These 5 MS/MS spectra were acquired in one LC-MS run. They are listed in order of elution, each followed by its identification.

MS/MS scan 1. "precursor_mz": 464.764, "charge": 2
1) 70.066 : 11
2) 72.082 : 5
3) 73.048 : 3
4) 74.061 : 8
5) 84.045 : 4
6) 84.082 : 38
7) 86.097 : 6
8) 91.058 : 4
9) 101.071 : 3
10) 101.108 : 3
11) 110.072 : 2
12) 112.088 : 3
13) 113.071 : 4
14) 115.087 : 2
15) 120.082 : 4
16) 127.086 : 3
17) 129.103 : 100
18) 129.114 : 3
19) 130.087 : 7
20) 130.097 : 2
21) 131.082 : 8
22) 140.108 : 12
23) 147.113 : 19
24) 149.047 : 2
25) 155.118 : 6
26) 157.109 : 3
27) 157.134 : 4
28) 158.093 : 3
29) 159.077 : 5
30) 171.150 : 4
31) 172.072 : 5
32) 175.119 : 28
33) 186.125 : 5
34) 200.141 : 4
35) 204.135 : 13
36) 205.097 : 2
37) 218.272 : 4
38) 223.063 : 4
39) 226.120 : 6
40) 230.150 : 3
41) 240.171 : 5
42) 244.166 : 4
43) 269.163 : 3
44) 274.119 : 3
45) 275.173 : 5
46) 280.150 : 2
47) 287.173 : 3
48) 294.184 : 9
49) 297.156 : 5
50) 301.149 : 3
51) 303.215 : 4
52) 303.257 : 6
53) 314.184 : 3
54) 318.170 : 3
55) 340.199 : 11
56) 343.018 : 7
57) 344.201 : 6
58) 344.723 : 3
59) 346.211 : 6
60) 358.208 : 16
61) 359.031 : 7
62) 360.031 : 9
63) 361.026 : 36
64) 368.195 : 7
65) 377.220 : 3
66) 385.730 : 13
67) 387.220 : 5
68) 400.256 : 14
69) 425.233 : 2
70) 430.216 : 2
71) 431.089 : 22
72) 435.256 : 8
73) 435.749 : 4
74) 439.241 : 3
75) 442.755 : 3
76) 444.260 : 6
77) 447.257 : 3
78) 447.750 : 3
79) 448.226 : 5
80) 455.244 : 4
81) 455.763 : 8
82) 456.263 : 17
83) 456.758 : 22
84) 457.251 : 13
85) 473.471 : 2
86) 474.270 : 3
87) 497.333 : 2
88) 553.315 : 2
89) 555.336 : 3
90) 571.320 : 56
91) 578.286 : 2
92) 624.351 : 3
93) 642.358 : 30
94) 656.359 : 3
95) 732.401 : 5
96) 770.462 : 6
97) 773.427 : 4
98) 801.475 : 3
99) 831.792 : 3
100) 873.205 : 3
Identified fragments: {"70.066": "immonium P", "74.061": "immonium T", "84.045": "immonium Q-NH3", "84.082": "immonium K-NH3", "101.071": "immonium Q", "101.108": "immonium K", "129.103": "y(1)-H2O", "130.087": "y(1)-NH3", "131.082": "a(2)", "147.113": "y(1)", "159.077": "b(2)", "186.125": "y(2)-H2O", "204.135": "y(2)", "269.163": "b(3)-H2O", "275.173": "y(3)", "287.173": "b(3)", "297.156": "internal APQ", "340.199": "b(4)-H2O", "346.211": "y(4)", "358.208": "b(4)", "368.195": "internal APQA", "377.220": "y(8)-NH3^2", "385.730": "y(8)^2", "455.763": "prec-H2O^2", "474.270": "y(5)", "571.320": "y(6)", "642.358": "y(7)", "770.462": "y(8)"}
Call: GTKAPQAAGK
Confidence: 99%
Close rivals: none
Precursor neutral mass: 927.513 Da

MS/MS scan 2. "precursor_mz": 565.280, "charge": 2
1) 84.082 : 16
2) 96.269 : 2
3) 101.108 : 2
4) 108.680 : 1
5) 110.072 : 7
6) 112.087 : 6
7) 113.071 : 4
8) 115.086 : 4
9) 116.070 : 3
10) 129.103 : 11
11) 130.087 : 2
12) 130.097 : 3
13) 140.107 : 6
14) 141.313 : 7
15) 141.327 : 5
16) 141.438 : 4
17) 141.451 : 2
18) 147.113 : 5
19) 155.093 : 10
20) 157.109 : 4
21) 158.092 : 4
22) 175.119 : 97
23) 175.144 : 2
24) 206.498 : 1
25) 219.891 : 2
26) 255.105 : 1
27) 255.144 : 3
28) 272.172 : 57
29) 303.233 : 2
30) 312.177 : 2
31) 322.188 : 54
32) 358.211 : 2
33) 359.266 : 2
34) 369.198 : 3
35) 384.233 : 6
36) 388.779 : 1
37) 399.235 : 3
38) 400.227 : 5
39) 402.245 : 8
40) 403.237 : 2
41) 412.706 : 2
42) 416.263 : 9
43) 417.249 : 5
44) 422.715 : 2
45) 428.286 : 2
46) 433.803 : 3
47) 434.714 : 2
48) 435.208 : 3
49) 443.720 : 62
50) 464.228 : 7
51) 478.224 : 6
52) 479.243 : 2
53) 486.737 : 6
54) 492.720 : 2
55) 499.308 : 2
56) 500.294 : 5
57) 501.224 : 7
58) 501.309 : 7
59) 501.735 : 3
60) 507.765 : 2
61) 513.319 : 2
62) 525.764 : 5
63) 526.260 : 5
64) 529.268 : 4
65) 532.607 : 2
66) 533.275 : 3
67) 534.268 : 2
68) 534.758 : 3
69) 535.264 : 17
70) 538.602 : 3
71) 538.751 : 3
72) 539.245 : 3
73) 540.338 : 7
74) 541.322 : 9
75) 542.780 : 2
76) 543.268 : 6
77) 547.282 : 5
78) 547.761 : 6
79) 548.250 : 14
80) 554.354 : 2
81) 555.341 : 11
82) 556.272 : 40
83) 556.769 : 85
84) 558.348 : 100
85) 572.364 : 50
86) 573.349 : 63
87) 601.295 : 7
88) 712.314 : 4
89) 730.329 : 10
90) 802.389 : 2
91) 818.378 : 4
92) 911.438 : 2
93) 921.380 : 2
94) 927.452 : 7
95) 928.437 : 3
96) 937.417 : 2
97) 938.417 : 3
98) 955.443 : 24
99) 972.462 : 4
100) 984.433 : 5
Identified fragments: {"84.082": "immonium K-NH3", "101.108": "a(1)", "110.072": "immonium H", "112.087": "immonium R-NH3", "157.109": "y(1)-H2O", "158.092": "y(1)-NH3", "175.119": "y(1)", "312.177": "y(2)", "369.198": "y(3)", "400.227": "b(3)", "434.714": "y(7)-H2O^2", "435.208": "y(7)-NH3^2", "443.720": "y(7)^2", "478.224": "b(8)^2", "492.720": "y(8)-NH3^2", "501.224": "y(8)^2", "529.268": "b(4)", "556.272": "prec-H2O^2", "556.769": "prec-NH3^2", "601.295": "y(5)", "712.314": "y(6)-H2O", "730.329": "y(6)", "818.378": "b(7)", "937.417": "b(8)-H2O", "938.417": "b(8)-NH3", "955.443": "b(8)", "984.433": "y(8)-NH3"}
Call: KDRETMGHR
Confidence: 99%
Close rivals: none
Precursor neutral mass: 1128.545 Da

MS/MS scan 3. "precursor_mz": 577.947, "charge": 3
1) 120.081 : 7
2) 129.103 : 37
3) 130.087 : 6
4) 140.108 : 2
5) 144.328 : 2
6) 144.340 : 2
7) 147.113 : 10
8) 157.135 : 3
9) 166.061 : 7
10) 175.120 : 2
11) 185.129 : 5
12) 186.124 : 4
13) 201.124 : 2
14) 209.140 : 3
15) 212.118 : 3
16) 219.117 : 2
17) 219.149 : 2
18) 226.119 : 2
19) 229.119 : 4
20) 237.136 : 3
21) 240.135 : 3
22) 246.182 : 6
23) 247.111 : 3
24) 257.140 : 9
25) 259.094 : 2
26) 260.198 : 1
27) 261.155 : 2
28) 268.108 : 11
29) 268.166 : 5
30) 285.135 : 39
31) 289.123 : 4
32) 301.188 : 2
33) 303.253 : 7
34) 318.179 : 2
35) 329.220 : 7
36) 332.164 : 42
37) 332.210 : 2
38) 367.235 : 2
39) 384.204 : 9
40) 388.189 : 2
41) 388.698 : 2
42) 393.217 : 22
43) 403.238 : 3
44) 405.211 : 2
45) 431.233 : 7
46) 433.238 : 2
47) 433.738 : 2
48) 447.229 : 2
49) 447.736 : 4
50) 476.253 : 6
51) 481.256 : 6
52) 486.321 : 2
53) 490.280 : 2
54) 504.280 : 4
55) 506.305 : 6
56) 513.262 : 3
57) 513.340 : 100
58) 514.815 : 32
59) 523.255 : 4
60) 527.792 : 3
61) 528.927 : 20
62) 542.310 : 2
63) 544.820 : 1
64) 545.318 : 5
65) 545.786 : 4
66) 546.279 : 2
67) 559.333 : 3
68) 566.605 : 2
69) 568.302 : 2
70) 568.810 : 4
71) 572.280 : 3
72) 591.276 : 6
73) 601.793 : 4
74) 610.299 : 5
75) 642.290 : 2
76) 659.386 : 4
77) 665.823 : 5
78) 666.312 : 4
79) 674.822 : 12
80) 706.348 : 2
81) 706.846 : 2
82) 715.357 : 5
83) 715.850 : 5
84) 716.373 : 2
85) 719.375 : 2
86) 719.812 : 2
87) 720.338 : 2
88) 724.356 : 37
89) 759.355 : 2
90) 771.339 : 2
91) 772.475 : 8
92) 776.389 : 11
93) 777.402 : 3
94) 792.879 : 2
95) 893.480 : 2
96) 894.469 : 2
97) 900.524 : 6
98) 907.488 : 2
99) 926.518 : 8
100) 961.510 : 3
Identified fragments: {"120.081": "immonium F", "129.103": "y(1)-H2O", "130.087": "y(1)-NH3", "147.113": "y(1)", "257.140": "a(2)", "261.155": "y(2)", "285.135": "b(2)", "318.179": "y(3)", "384.204": "b(3)", "388.189": "y(4)-NH3", "388.698": "y(8)^2", "405.211": "y(4)", "476.253": "y(5)", "481.256": "y(10)^2", "528.927": "y(15)^3", "545.786": "y(11)^2", "572.280": "prec-NH3^3", "591.276": "y(6)", "601.793": "y(12)-NH3^2", "610.299": "y(12)^2", "642.290": "b(5)", "665.823": "y(13)-H2O^2", "666.312": "y(13)-NH3^2", "674.822": "y(13)^2", "715.357": "y(14)-H2O^2", "715.850": "y(14)-NH3^2", "719.375": "y(7)", "724.356": "y(14)^2", "759.355": "y(8)-NH3", "771.339": "b(6)", "776.389": "y(8)", "792.879": "y(15)^2", "961.510": "y(10)"}
Call: FHVEEEGKGKDASGNK
Confidence: 99%
Close rivals: none
Precursor neutral mass: 1730.819 Da

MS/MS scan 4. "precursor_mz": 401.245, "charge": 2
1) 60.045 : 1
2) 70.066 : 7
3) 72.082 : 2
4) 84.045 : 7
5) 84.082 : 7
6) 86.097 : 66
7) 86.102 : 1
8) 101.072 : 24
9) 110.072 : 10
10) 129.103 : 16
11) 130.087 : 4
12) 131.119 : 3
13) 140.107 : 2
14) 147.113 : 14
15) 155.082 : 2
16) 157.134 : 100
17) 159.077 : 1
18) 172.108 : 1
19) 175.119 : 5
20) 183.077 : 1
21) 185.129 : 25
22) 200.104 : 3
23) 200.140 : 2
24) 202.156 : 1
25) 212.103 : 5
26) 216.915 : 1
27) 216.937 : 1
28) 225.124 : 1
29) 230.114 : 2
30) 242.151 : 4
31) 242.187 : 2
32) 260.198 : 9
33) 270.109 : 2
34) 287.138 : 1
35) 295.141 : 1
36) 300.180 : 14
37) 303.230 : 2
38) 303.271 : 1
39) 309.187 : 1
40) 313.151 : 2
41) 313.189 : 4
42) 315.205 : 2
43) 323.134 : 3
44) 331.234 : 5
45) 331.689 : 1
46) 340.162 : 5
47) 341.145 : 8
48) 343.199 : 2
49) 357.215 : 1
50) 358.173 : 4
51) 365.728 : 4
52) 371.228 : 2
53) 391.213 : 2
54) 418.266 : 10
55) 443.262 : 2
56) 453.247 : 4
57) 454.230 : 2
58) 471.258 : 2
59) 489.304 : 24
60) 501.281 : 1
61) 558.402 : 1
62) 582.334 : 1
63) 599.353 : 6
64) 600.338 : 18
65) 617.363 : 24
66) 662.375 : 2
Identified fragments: {"60.045": "immonium S", "84.045": "immonium Q-NH3", "84.082": "immonium K-NH3", "86.097": "immonium L/I", "101.072": "immonium Q", "129.103": "y(1)-H2O", "130.087": "y(1)-NH3", "147.113": "y(1)", "157.134": "a(2)", "159.077": "internal AS", "172.108": "internal QA-CO", "185.129": "b(2)", "200.104": "internal QA", "212.103": "internal ASA-H2O", "230.114": "internal ASA", "242.151": "internal LQ", "242.187": "y(2)-H2O", "260.198": "y(2)", "287.138": "internal QAS", "300.180": "y(6)-H2O^2", "309.187": "y(6)^2", "313.189": "b(3)", "331.234": "y(3)", "343.199": "internal ASAL", "357.215": "y(7)-NH3^2", "358.173": "internal QASA", "365.728": "y(7)^2", "418.266": "y(4)", "443.262": "a(5)", "453.247": "b(5)-H2O", "454.230": "b(5)-NH3", "471.258": "b(5)", "489.304": "y(5)", "599.353": "y(6)-H2O", "600.338": "y(6)-NH3", "617.363": "y(6)"}
Call: ALQASALK
Confidence: 98%
Close rivals: none
Precursor neutral mass: 800.475 Da

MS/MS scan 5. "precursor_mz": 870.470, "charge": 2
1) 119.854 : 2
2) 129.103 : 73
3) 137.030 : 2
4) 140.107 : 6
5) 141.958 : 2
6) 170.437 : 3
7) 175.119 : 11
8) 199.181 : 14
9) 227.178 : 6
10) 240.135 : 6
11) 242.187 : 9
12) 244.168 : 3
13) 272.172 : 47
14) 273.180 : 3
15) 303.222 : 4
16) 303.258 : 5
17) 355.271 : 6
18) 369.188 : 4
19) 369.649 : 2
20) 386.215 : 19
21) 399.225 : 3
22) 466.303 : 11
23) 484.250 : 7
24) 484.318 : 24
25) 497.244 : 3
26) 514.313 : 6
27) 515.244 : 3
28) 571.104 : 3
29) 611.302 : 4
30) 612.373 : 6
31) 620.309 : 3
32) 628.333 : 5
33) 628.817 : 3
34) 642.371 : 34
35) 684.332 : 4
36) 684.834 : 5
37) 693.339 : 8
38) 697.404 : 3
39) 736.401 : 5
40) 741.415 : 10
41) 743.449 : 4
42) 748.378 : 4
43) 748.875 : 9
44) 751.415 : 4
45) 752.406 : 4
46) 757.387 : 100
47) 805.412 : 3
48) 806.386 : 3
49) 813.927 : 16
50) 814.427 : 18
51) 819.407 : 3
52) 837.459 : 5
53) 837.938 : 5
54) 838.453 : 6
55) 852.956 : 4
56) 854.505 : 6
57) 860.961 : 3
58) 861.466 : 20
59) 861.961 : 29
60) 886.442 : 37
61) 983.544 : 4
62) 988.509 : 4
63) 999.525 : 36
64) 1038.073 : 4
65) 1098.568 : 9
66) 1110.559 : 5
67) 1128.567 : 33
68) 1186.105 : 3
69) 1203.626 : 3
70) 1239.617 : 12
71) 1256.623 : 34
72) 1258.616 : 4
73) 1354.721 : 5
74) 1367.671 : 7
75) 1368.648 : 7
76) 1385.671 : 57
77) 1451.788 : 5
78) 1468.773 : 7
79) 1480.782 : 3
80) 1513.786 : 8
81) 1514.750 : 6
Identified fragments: {"175.119": "y(1)", "199.181": "a(2)", "227.178": "b(2)", "242.187": "internal LK", "272.172": "y(2)", "355.271": "b(3)", "369.188": "y(3)-NH3", "386.215": "y(3)", "466.303": "b(4)-H2O", "484.318": "b(4)", "514.313": "y(4)", "515.244": "internal KEQE", "612.373": "b(5)", "620.309": "y(10)-NH3^2", "628.817": "y(10)^2", "642.371": "y(5)", "684.332": "y(11)-H2O^2", "684.834": "y(11)-NH3^2", "693.339": "y(11)^2", "741.415": "b(6)", "748.378": "y(12)-H2O^2", "748.875": "y(12)-NH3^2", "805.412": "y(13)-NH3^2", "813.927": "y(13)^2", "814.427": "y(13)^2 isotope", "854.505": "b(7)", "861.466": "prec-H2O^2", "861.961": "prec-NH3^2", "886.442": "y(7)", "983.544": "b(8)", "999.525": "y(8)", "1098.568": "b(9)", "1110.559": "y(9)-H2O", "1128.567": "y(9)", "1256.623": "y(10)", "1354.721": "b(11)", "1367.671": "y(11)-H2O", "1368.648": "y(11)-NH3", "1385.671": "y(11)", "1468.773": "b(12)"}
Call: LLKEQEIEDQKNPR
Confidence: 99%
Close rivals: none
Precursor neutral mass: 1738.925 Da

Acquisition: Sample source (organism): Homo sapiens. Experimental condition: strain: U2OS; material: cells (histone gel bands from total extract). The proteins underwent trypsin digestion. Instrument and fragmentation method: Q Exactive HF, HCD.